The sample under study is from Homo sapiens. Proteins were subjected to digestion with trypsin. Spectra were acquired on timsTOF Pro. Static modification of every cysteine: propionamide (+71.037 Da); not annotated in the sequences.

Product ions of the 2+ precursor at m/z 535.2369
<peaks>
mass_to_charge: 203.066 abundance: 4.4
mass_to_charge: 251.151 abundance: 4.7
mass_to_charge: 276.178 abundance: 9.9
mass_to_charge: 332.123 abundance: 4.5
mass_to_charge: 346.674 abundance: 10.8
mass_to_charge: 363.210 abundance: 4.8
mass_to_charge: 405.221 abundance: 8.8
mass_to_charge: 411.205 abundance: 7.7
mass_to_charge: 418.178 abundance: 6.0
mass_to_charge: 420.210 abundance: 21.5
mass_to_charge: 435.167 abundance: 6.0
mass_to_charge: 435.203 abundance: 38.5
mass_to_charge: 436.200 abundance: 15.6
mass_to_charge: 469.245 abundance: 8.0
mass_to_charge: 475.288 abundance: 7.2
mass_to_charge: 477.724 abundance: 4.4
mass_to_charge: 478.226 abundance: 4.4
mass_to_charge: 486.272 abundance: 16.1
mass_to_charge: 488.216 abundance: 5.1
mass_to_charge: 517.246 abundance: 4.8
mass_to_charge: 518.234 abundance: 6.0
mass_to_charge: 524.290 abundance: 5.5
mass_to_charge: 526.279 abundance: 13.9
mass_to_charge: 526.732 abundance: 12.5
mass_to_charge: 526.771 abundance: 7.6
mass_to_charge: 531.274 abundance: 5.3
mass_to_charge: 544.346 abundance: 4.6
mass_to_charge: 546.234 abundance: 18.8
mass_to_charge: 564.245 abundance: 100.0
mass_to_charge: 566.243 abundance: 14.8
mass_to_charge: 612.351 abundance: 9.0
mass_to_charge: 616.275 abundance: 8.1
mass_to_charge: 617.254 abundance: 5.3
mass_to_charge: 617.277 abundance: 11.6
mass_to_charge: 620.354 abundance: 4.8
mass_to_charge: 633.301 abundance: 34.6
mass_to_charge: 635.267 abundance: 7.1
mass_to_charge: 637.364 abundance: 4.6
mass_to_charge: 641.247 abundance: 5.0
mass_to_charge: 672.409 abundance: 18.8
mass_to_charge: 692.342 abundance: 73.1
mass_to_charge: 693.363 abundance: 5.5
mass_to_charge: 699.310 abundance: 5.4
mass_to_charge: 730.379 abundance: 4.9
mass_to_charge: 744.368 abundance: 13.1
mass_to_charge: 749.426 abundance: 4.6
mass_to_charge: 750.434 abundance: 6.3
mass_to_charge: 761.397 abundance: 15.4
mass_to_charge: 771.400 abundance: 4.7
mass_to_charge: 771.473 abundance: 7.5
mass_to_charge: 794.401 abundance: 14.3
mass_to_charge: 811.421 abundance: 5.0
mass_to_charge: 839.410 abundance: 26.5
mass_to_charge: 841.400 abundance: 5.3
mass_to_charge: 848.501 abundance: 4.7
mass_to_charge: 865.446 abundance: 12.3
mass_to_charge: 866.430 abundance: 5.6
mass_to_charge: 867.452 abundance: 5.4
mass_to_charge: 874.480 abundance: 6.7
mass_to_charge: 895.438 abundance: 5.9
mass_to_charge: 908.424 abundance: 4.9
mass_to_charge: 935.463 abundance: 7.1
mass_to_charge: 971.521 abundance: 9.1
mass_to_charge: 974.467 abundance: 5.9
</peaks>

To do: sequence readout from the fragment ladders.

The precursor appears at m/z 535.2369 with charge 2+; its neutral mass is 1068.459 Da.

From the C-terminus, the y series, with water plus one proton (19.018) as its origin:
y? 435.203: +416.185 = an open gap
y? 564.245: +129.042 = E
y? 692.342: +128.097 = K
y? 839.410: +147.068 = F
The whole peptide (MH+) lies 230.06 above the last y ion, matching a mass that would fit D + D

From these steps alone: <gap 230.06>FKE<gap 416.185>.

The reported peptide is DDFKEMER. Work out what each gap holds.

DD weighs 230.054, for the gap of 230.06.
MER weighs 416.184, for the gap of 416.185.
Total: 1068.455 Da calculated, 1068.459 Da from the precursor.

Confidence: 0.99
Fragment ions:
- y3, 435.203
- y4, 564.245
- y5, 692.342
- y5(2+), 346.674
- y6, 839.410
- y6(2+), 420.210
- y7(2+), 477.724
- b5, 635.267
- y3-17, 418.178
- y4-18, 546.234
- y6-18(2+), 411.205
- b4-18, 488.216
- b5-18, 617.254
- a2, 203.066
- y7(2+) 13C, 478.226